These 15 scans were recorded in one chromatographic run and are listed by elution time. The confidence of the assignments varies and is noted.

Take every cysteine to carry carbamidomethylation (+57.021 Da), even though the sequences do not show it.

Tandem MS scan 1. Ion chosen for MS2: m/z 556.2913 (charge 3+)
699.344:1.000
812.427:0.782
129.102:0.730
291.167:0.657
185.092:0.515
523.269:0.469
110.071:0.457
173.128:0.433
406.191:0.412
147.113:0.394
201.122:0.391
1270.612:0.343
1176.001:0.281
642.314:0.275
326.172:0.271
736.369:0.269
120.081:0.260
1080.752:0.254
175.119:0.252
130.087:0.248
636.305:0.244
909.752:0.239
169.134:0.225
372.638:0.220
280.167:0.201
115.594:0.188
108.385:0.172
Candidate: VPSLNACIIGHVDSGK
P(correct): 90%
Close rivals: none found
PTMs: only the fixed ones
Precursor error: +0.7 ppm
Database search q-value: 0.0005
From protein: Tr-type G domain-containing protein (H312_02492, A0A059EYL3)
Protein's organism: Anncaliia algerae
Residues whose order the peaks leave open: P2-L4, N5-I8, H11-V12, S14-G15
Annotated peaks:
imm. H	110.071
y1-H2O+	129.102
y1-NH3+	130.087
y1+	147.113
a2+	169.134
internal SL-CO	173.128
internal PS	185.092
internal SL	201.122
y3+	291.167
y4+	406.191
y15+++	523.269
y6+	642.314
y7+	699.344
y8+	812.427
y12+	1270.612

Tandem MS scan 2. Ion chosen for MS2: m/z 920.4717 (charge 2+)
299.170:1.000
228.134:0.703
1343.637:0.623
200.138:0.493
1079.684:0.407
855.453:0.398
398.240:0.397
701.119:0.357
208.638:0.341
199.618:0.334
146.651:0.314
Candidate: NIAVVTSGGDAPGMNPAIR
P(correct): 90%
Close rivals: none found
PTMs: none
Precursor error: -1.1 ppm
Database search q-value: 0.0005
From protein: 6-phosphofructokinase (H312_02188, A0A059EZS9)
Protein's organism: Anncaliia algerae
Residues whose order the peaks leave open: N1-I2, T6-A11, P12-R19
Annotated peaks:
a2+	200.138
b2+	228.134
b3+	299.170
b4+	398.240
y8+	855.453
y14+	1343.637

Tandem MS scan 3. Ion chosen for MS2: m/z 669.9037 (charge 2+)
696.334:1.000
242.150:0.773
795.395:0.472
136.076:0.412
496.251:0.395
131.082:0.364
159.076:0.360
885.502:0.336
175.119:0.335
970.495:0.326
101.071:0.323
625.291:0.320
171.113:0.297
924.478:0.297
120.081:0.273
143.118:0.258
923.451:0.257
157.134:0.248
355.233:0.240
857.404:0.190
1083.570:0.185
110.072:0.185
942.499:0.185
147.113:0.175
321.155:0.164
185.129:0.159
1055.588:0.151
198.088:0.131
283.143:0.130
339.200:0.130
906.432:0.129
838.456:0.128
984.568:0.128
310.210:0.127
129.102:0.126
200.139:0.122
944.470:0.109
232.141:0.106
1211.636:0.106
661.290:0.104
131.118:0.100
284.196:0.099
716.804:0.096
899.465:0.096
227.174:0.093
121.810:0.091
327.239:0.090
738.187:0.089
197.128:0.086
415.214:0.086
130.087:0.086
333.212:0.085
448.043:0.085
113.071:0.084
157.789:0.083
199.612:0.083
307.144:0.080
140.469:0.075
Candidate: AVALVVDPIQSVK
P(correct): 99%
Close rivals: none found
PTMs: none
Precursor error: +0.7 ppm
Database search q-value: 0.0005
From protein: MPN domain-containing protein (H312_02164, A0A059EZU8)
Protein's organism: Anncaliia algerae
Residues whose order the peaks leave open: A1-V2, V6-Q10, S11-V12
Annotated peaks:
imm. Q	101.071
y1-H2O+	129.102
y1-NH3+	130.087
a2+	143.118
y1+	147.113
b2+	171.113
b3+	242.150
internal VAL	284.196
a4+	327.239
y3+	333.212
internal PIQ	339.200
b4+	355.233
y8+	885.502
y9+	984.568

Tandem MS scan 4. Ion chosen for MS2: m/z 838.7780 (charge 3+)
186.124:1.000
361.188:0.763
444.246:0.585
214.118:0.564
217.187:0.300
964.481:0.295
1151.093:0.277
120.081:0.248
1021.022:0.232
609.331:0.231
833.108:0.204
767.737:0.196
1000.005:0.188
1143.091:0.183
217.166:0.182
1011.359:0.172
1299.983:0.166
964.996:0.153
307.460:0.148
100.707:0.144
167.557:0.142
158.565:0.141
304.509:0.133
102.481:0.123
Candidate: NVFIIGATNRPDTIDSALMRPGR
P(correct): 60%
Close rivals: something else [40%]
Annotated peaks:
imm. F	120.081
a2+	186.124
b2+	214.118
b3+	361.188
y8++	444.246
y21+++	767.737
precursor-NH3+++	833.108
y18++	964.481
y19++	1021.022
y21++	1151.093

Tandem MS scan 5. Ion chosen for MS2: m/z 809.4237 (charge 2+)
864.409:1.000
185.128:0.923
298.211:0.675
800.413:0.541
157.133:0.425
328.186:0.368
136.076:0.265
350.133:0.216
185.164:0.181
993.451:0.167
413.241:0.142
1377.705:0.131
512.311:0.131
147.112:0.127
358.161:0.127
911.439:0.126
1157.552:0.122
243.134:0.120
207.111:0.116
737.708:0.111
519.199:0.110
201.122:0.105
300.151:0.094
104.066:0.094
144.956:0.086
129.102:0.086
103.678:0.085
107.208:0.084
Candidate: AILVDLEPGTM(ox)DTVK
P(correct): 90%
Close rivals: none found
PTMs: oxidation on M11
Precursor error: -0.2 ppm
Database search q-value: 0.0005
From protein: Tubulin beta chain (H312_01776, A0A059F0J8)
Protein's organism: Anncaliia algerae
Residues whose order the peaks leave open: A1-I2, V4-D5, P8-V14
Annotated peaks:
y1-H2O+	129.102
y1+	147.112
a2+	157.133
b2+	185.128
internal TV	201.122
internal LE	243.134
b3+	298.211
internal LVD	328.186
internal DLE	358.161
b5+	512.311
precursor-H2O++	800.413
y8+	864.409
y9+	993.451

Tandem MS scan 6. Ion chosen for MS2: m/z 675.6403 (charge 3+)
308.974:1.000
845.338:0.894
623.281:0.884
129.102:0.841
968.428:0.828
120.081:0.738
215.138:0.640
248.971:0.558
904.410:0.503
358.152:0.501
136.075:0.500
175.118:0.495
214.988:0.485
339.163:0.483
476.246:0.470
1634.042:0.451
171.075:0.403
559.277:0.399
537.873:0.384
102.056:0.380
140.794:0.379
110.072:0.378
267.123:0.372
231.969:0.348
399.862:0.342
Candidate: GHYTEGAELVDMVM(ox)DSVR
P(correct): 85%
Close rivals: something else [15%]
PTMs: oxidation on M14
Precursor error: +0.6 ppm
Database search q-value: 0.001
From protein: Tubulin beta chain (H312_01776, A0A059F0J8)
Protein's organism: Anncaliia algerae
Residues whose order the peaks leave open: G1-Y3, T4-E8, L9-V10, D11-V13, D15-V17
Annotated peaks:
imm. E	102.056
imm. H	110.072
imm. Y	136.075
y1+	175.118
b3+	358.152
y4+	476.246
y5+	623.281
b8+	845.338
y8+	968.428

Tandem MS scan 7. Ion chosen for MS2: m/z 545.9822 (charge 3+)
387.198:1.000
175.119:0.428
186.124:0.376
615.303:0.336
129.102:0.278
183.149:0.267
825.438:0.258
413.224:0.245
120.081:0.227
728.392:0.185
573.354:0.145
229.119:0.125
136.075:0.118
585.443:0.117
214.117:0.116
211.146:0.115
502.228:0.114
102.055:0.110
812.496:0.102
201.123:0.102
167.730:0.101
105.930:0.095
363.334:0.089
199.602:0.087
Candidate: IKEVVELPLLDPDR
P(correct): 90%
Close rivals: none found
PTMs: none
Precursor error: +0.3 ppm
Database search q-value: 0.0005
From protein: 26S proteasome regulatory subunit 7 homolog (H312_01220, A0A059F2V3)
Protein's organism: Anncaliia algerae
Residues whose order the peaks leave open: I1-L7, P12-D13
Annotated peaks:
imm. E	102.055
y1+	175.119
internal LP-CO	183.149
internal EV-CO	201.123
internal LP	211.146
internal EV	229.119
y3+	387.198
y7++	413.224
y4+	502.228
y5+	615.303
y6+	728.392
y7+	825.438

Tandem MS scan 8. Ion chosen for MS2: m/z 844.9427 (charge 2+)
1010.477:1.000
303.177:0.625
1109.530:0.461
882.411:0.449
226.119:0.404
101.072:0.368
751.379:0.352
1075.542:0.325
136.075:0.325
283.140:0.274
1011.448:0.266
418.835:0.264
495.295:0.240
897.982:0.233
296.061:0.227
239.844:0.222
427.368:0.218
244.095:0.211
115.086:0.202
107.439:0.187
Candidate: LAGPQLVQMYIGDGAR
P(correct): 90%
Close rivals: none found
PTMs: none
Precursor error: -0.4 ppm
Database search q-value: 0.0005
From protein: 26S proteasome regulatory subunit 6A (H312_01454, A0A059F237)
Protein's organism: Anncaliia algerae
Residues whose order the peaks leave open: L1-L6, Y10-D13, G14-R16
Annotated peaks:
imm. Q	101.072
imm. Y	136.075
internal PQ	226.119
internal GPQ	283.140
y3+	303.177
y7+	751.379
y8+	882.411
y9+	1010.477
y10+	1109.530

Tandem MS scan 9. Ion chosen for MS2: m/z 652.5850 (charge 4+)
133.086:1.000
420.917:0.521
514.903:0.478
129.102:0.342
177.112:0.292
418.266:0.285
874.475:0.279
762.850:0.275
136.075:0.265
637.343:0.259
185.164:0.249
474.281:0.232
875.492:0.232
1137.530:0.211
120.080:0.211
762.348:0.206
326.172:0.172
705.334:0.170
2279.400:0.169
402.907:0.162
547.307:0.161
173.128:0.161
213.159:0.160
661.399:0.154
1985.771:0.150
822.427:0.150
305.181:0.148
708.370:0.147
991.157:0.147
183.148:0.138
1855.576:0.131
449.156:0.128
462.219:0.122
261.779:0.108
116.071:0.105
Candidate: VKDEFVKEFGDNDPLDVIEIGTK
P(correct): 60%
Close rivals: something else [40%]
Annotated peaks:
y2-NH3++	116.071
imm. F	120.080
y1-H2O+	129.102
y3+	305.181
b3-NH3+	326.172
y4+	418.266
y5+	547.307
b13++	762.348
b13++ M+1	762.850
y8+	874.475

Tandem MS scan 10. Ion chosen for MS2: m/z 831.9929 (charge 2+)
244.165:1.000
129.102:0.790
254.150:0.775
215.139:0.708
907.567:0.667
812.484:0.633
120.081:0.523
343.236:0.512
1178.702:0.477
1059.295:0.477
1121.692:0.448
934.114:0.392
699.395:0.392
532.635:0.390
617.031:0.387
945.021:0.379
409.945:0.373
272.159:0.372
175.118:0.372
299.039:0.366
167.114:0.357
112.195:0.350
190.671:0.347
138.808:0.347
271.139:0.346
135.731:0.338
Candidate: ITGVNGPLVILDNIPK
P(correct): 90%
Close rivals: none found
PTMs: none
Precursor error: -0.2 ppm
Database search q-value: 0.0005
From protein: Vacuolar proton pump subunit B (H312_03044, A0A059EY05)
Protein's organism: Anncaliia algerae
Residues whose order the peaks leave open: I1-T2, V4-N5, P7-V9, L11-I14, P15-K16
Annotated peaks:
y1-H2O+	129.102
b2+	215.139
y2+	244.165
b3-H2O+	254.150
internal GVN	271.139
b3+	272.159
y6+	699.395
y7+	812.484
y10+	1121.692
y11+	1178.702

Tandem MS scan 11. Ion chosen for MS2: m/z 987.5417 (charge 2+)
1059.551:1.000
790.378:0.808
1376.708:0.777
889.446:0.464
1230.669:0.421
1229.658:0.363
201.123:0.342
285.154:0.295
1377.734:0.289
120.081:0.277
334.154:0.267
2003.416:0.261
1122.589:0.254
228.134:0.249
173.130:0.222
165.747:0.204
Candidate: TVLNGIFGLGIVGAGTNNTR
P(correct): 90%
Close rivals: none found
PTMs: none
Precursor error: -0.3 ppm
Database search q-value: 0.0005
From protein: RPN1 N-terminal domain-containing protein (H312_03248, A0A059EWV9)
Protein's organism: Anncaliia algerae
Residues whose order the peaks leave open: T1-V2, L3-F7, G8-L9, G10-I11, G13-R20
Annotated peaks:
imm. F	120.081
a2+	173.130
b2+	201.123
internal LN	228.134
internal LNG	285.154
y8+	790.378
y9+	889.446
y11+	1059.551
y13+	1229.658
y13+ M+1	1230.669

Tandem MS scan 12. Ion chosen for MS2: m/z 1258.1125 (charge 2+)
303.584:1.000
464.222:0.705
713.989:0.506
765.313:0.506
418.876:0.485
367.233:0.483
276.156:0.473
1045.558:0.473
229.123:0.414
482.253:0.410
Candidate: GILTLDYPIEHGIVNDWDGMEK
P(correct): 60%
Close rivals: something else [40%]
Annotated peaks:
y2+	276.156
b4-H2O+	367.233
y4+	464.222
y6+	765.313

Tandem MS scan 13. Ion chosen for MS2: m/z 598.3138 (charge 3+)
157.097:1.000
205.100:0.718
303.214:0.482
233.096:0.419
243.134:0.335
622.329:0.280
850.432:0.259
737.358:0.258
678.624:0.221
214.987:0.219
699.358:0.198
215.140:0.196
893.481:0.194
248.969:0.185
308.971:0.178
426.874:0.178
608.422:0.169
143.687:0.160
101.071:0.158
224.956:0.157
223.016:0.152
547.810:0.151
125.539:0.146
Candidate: TMLELLNQLDGFDKR
P(correct): 90%
Close rivals: none found
PTMs: none
Precursor error: +0.4 ppm
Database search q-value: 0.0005
From protein: AAA+ ATPase domain-containing protein (H312_00423, A0A059F5C6)
Protein's organism: Anncaliia algerae
Residues whose order the peaks leave open: T1-M2, L3-Q8, G11-D13, K14-R15
Annotated peaks:
imm. Q	101.071
a2+	205.100
b2+	233.096
y2+	303.214
y5+	622.329
y6+	737.358
y7+	850.432

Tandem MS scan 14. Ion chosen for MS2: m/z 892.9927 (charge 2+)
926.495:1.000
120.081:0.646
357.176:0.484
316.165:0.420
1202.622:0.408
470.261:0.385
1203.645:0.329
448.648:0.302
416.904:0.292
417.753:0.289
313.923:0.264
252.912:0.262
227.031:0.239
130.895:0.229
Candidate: LDQLIYIPLPDLESR
P(correct): 90%
Close rivals: none found
PTMs: none
Precursor error: -0.6 ppm
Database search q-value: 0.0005
From protein: Transitional endoplasmic reticulum ATPase (H312_01968, A0A059F104)
Protein's organism: Anncaliia algerae
Residues whose order the peaks leave open: L1-Q3, Y6-I7, P8-R15
Annotated peaks:
b3+	357.176
b4+	470.261
y8+	926.495
y10+	1202.622

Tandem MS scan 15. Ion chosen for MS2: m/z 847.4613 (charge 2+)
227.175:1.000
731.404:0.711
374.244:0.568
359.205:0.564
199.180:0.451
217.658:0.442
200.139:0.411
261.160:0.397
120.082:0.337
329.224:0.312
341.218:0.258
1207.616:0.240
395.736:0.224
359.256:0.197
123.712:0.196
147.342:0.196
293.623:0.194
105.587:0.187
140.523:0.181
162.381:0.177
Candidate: ILFLFDVDGTLTPSR
P(correct): 90%
Close rivals: none found
PTMs: none
Precursor error: -0.4 ppm
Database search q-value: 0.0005
From protein: Phosphomannomutase (H312_01333, A0A059F234)
Protein's organism: Anncaliia algerae
Residues whose order the peaks leave open: L4-D8, G9-T12, P13-R15
Annotated peaks:
imm. F	120.082
a2+	199.180
b2+	227.175
internal LF	261.160
y3+	359.205
b3+	374.244
y7+	731.404

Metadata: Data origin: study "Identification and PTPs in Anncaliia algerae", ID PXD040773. The sample derives from Anncaliia algerae. The sample: material: purified polar tubes from germinated spores; extract: sequential extract: 2.5% SDS, then 2.5% SDS with 100 mM DTT. Digestion was done with trypsin. The mass spectrometer used was Q Exactive HF, with HCD as the fragmentation method.